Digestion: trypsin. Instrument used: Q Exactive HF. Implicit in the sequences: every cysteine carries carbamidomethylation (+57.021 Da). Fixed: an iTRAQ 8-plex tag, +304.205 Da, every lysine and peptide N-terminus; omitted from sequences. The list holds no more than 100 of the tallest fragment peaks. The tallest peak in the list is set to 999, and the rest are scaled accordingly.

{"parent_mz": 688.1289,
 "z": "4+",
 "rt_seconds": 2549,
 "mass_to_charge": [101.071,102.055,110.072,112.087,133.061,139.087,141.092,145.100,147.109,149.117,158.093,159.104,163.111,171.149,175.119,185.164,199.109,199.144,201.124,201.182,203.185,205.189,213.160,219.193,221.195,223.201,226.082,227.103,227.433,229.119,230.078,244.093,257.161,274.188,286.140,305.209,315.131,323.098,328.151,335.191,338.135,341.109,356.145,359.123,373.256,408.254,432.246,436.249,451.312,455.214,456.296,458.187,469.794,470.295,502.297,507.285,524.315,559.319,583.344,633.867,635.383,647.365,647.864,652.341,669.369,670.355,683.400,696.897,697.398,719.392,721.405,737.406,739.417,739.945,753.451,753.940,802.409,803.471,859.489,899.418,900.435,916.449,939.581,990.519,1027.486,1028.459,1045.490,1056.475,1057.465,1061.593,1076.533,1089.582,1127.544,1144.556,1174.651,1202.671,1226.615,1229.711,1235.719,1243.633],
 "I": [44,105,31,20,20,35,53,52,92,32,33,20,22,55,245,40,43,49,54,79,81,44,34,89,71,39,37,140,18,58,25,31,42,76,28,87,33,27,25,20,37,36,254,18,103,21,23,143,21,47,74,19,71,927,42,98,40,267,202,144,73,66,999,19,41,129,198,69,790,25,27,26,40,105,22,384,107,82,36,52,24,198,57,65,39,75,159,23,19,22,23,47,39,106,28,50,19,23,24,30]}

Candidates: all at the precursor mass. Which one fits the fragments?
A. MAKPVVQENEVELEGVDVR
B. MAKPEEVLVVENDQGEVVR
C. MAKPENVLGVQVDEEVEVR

Pick B, MAKPEEVLVVENDQGEVVR.

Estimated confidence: 0.99
Peak labels: 647.864 [b6++], 470.295 [b3++], 697.398 [b7++], 753.940 [b8++], 559.319 [y5+], 356.145 [internal-PEE], 175.119 [y1+], 583.344 [b5++], 916.449 [y8+], 1045.490 [y9+], 436.249 [b1+], 227.103 [internal-PE], 670.355 [y6-NH3+], 802.409 [y7+], 1144.556 [y10+], 102.055 [E immonium], 373.256 [y3+], 507.285 [b2+], 305.209 [cleaved tag], 803.471 [b9++], 274.188 [y2+], 1028.459 [y9-NH3+], 229.119 [internal-EV], 939.581 [b3+], 171.149 [internal-VV-CO], 201.124 [internal-EV-CO], 899.418 [y8-NH3+], 199.144 [internal-VV], 455.214 [internal-PEEV], 101.071 [Q immonium], 199.109 [internal-PE-CO], 502.297 [y4+], 257.161 [y2-NH3+], 669.369 [y6-H2O+], 185.164 [internal-VL-CO], 1027.486 [y9-H2O+], 1127.544 [y10-NH3+], 226.082 [internal-EN-H2O], 338.135 [internal-PEE-H2O], 213.160 [internal-VL], 158.093 [y1-NH3+], 315.131 [internal-QGE], 244.093 [internal-EN], 1243.633 [y11+], 286.140 [internal-GEV], 719.392 [y13-H2O++], 230.078 [internal-ND], 408.254 [a1+], 335.191 [y6-H2O++], 112.087 [R-NH3 immonium], 458.187 [internal-VEND], 1226.615 [y11-NH3+]